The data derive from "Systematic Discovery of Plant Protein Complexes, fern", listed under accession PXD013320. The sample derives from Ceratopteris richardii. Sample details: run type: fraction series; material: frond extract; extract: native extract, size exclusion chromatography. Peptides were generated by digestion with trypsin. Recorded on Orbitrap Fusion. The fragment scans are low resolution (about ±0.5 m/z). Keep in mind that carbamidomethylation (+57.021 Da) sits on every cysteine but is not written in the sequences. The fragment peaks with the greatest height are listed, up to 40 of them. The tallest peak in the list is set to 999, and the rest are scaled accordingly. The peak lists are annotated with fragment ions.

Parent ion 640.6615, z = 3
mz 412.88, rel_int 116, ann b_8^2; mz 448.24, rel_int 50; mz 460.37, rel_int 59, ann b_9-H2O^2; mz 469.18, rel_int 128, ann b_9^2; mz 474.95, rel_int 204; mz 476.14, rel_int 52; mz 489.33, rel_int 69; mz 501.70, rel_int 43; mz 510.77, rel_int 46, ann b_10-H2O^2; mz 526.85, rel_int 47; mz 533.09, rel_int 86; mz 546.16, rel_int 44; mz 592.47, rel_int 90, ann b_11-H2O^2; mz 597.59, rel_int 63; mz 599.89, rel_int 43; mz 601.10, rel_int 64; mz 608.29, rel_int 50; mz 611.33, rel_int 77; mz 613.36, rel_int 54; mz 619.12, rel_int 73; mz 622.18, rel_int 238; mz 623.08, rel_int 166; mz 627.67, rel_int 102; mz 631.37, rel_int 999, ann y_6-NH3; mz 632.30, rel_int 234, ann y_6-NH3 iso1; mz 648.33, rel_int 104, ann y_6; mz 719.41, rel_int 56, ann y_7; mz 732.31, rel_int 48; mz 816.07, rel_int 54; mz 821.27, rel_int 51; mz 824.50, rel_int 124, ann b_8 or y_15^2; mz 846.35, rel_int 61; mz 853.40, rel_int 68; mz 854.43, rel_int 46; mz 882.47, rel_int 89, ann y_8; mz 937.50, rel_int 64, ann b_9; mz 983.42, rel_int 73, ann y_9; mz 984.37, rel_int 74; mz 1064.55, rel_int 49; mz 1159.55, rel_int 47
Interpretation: SGKPAHM[Oxidation]VLTYAPAGFEK
Assignment confidence: 90%
PTMs: oxidation on M7
Formula: C87H134N22O25S
Calculated monoisotopic mass: 1918.9611 Da
Error: +0.8 ppm
Intensity explained: 52%
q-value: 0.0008
Protein's organism: Ceratopteris richardii
Residues the ladder does not order: S1-V8, P13-K18